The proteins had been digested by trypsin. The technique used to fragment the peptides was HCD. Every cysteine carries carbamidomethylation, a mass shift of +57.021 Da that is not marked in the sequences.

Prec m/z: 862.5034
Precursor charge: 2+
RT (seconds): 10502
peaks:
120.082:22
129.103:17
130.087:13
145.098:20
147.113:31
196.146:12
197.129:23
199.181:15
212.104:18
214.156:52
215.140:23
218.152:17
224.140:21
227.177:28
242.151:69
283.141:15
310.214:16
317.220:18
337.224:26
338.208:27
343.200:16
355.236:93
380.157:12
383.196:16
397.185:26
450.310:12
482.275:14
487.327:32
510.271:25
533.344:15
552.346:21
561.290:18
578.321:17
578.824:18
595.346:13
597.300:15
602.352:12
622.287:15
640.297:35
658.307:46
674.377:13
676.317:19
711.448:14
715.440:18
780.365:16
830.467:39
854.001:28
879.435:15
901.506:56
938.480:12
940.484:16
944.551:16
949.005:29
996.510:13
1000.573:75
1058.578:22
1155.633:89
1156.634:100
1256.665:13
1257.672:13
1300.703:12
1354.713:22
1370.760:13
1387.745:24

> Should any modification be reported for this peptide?
Yes, this peptide has deamidation on N7.

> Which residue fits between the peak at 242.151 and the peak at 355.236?
gap=113.085; residue=leucine or isoleucine (L/I); residue mass=113.084

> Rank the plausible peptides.
- QLLLTPN[Deamidated]AVVIVEDAK (confidence 0.99)

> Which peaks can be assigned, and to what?
ion	m/z
y11+i	1156.63
b3	355.24
y11	1155.63
b2	242.15
a2	214.16
y1	147.11
b3-NH3	338.21
b3-H2O	337.22
y10	1058.58
b5-NH3	552.35
b2-H2O	224.14
y11²⁺+i	578.82
y5	561.29
y2	218.15
y11²⁺	578.32
y1-H2O	129.10
int. PN[Deamidated]AV	383.20
int. PN[Deamidated]AVVI	595.35
y6	674.38
y1-NH3	130.09
b4-H2O	450.31

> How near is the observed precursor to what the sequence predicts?
The theoretical m/z is 862.4957, which gives an error of +9.0 ppm.

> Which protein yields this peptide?
Unconventional myosin-Ic (MYO1C, O00159), residues 939 to 954.

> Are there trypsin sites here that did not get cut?
Missed sites: 0.

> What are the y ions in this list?
y1, y2, y5, y6, y10 and y11.